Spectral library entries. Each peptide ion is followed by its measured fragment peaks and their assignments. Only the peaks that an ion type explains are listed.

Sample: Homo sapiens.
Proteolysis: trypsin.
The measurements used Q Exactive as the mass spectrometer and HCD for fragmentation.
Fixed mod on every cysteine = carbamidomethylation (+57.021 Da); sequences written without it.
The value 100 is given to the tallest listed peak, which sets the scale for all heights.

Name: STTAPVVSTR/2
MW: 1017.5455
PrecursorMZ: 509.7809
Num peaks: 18
72.082 17 imm. V
74.061 53 imm. T
112.087 5 imm. R-17
161.092 18 a2
171.076 15 b2-18
175.120 22 y1
189.087 21 b2
272.124 39 b3-18
290.136 4 b3
329.699 29 y6^2+
343.160 14 b4-18
363.198 4 y3
406.735 6 y8-18^2+
462.268 17 y4
561.336 6 y5
658.387 100 y6
729.421 20 y7
830.463 14 y8
Estimated probability: 99%